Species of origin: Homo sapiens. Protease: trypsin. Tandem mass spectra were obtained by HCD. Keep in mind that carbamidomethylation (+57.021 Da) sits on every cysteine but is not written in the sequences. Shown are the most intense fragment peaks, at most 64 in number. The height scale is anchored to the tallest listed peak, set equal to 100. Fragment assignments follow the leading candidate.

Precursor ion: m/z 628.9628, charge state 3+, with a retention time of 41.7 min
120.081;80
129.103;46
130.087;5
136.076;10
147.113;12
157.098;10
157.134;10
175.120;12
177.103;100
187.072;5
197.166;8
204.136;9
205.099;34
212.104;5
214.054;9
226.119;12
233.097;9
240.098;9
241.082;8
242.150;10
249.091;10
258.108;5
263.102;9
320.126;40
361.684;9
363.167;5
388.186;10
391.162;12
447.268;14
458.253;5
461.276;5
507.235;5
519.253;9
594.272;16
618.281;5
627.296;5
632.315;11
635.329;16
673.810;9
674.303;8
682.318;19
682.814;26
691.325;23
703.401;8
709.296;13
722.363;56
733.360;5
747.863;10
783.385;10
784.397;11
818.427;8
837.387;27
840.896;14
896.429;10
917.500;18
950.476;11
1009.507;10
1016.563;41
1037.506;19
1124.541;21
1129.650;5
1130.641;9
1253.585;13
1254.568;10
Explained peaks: 147.11: y1 +K, 447.27: y4 +SGR, 635.33: y6 +GM, 722.36: y7 +S, 361.68: y7(2+), 837.39: y8 +D, 950.48: y9 +L, 1037.51: y10 +S, 519.25: y10(2+), 1124.54: y11 +S, 1253.59: y12 +E, 627.30: y12(2+), 691.33: y13(2+) +Q, 747.86: y14(2+) +L, 783.39: y15(2+) +A, 840.90: y16(2+) +D, 205.10: b2 +GF, 320.13: b3 +D, 391.16: b4 +A, 632.32: b6 +LQ, 129.10: y1-H2O, 130.09: y1-NH3, 618.28: y12-H2O(2+), 682.32: y13-H2O(2+), 682.81: y13-NH3(2+), 177.10: a2, 363.17: a4, 187.07: internal-DA, 240.10: internal-QE-H2O, 242.15: internal-LQ, 258.11: internal-QE, 263.10: internal-FD, 120.08: imm. F
Matches:
* GFDALQESSLDSGMSGRK (99%)
PTMs: none | Precursor error: -0.9 ppm | Intensity explained: 68% | Bond coverage: 13 of 17 | Protein's organism: Homo sapiens | Precursor neutral mass: 1883.867 Da | Residues the ladder does not order: G1-F2, G13-M14, S15-R17